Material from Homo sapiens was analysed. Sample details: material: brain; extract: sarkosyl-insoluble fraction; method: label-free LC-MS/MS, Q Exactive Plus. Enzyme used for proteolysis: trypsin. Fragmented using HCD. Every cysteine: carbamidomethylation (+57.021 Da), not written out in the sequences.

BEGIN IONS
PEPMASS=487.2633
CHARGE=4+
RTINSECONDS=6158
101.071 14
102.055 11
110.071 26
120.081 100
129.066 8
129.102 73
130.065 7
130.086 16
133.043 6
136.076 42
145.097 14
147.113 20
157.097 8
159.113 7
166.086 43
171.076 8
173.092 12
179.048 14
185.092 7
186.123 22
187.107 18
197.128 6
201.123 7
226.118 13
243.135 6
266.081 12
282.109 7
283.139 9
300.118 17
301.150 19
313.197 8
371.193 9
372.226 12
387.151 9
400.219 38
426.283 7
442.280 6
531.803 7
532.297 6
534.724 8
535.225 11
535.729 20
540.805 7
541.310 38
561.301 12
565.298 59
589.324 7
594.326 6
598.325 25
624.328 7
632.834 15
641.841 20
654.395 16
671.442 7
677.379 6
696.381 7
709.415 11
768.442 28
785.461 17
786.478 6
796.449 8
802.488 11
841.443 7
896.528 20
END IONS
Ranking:
#1 GVRVELNKPSDSVGKDVF | 0.99
Modified residues: none; Elemental formula: C85H140N24O28; Calculated monoisotopic mass: 1945.0269 Da; Precursor mass error: -1.4 ppm; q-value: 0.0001; Protein match: Egl nine homolog 1 (EGLN1, Q9GZT9); Neutral mass: 1945.024 Da; Residues whose order the peaks leave open: G1-V2, V4-E5, P9-S10, G14-D16
Annotated peaks: 102.055 immonium E, 120.081 immonium F, 129.102 a2+, 157.097 b2+, 159.113 int(SV-CO), 166.086 y1+, 185.092 int(PS), 186.123 int(GK), 187.107 int(SV), 243.135 int(EL), 282.109 int(PSD-H2O), 300.118 int(PSD), 301.150 int(GKD), 313.197 b3+, 372.226 int(SVGK), 387.151 int(PSDS), 400.219 int(VGKD), 531.803 b10-H2O++, 532.297 b10-NH3++, 540.805 b10++, 541.310 b5+, 561.301 b16+++, 565.298 y5+, 589.324 b11-H2O++, 594.326 b17+++, 598.325 b11++, 632.834 b12-H2O++, 641.841 b12++, 654.395 b6+, 768.442 b7+, 841.443 b16++, 896.528 b8+